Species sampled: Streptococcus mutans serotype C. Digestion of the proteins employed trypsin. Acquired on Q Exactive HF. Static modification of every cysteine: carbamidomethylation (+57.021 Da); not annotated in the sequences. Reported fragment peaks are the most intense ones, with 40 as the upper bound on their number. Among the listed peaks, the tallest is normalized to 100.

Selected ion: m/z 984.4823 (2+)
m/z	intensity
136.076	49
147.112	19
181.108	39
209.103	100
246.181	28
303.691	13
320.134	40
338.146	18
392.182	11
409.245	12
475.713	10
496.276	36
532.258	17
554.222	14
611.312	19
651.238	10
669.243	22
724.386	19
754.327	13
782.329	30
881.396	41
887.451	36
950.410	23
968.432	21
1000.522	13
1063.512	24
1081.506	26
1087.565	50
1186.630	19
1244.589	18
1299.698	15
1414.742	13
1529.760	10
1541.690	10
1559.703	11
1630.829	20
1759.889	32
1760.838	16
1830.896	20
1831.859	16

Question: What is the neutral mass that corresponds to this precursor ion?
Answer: It is 1966.950 Da, since (m/z − 1.00728) × 2 gives that value.

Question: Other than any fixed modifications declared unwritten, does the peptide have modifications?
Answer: No, nothing to report.

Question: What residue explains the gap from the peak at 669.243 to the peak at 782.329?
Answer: The spacing comes out at 113.086. That corresponds to leucine or isoleucine (L/I), residue mass 113.084.

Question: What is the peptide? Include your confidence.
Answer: HAETDDLVSLYLDSYVK [99%]

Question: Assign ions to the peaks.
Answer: imm(Y) (136.08), y1 (147.11), a2 (181.11), b2 (209.10), y2 (246.18), b3-18 (320.13), b3 (338.15), internal-YLD (392.18), y3 (409.25), b9-18^2 (475.71), y4 (496.28), b10-18^2 (532.26), b5 (554.22), y5 (611.31), b6-18 (651.24), b6 (669.24), y6 (724.39), b7 (782.33), b8 (881.40), y7 (887.45), b9-18 (950.41), b9 (968.43), y8 (1000.52), b10-18 (1063.51), b10 (1081.51), y9 (1087.57), y10 (1186.63), b11 (1244.59), y11 (1299.70), y12 (1414.74), y13 (1529.76), b14-18 (1541.69), b14 (1559.70), y14 (1630.83), y16 (1830.90)

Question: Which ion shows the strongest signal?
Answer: m/z 209.103 is due to b2, that is, the first 2 residues (HA), charge 1+.

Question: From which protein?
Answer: Aminopeptidase (IGS65_002615, A0AAX1K4D9), residues 687 to 703.